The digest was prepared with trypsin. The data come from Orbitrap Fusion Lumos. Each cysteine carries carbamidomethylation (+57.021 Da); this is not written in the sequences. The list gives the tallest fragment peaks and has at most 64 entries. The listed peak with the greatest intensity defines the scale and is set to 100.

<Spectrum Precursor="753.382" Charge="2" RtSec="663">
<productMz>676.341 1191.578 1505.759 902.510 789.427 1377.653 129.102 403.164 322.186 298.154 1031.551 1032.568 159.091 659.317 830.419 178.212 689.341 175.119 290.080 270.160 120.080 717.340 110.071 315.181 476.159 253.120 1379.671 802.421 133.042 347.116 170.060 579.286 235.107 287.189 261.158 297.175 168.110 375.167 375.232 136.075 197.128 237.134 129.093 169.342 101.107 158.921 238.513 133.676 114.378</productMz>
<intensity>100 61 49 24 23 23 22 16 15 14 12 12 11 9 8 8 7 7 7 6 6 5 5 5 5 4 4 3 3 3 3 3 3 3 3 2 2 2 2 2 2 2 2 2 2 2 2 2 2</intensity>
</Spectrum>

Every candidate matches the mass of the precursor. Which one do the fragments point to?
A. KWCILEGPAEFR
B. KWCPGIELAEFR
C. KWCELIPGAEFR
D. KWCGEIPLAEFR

C
For the b and y ions, the match counts are 9 for A, 7 for B, 13 for C and 7 for D.

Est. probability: 99%
Identified fragments:
a1 101.107
immonium F 120.080
immonium C(cam) 133.042
immonium W 159.091
y1 175.119
a2 287.189
int(CE) 290.080
b2-H2O 297.175
b2-NH3 298.154
b2 315.181
y2 322.186
int(WC) 347.116
int(CEL) 403.164
int(WCE) 476.159
y5 579.286
y6-NH3 659.317
y6 676.341
y11++ 689.341
b5 717.340
y7 789.427
b6 830.419
y8 902.510
y9 1031.551
y10 1191.578
y11 1377.653
precursor 1505.759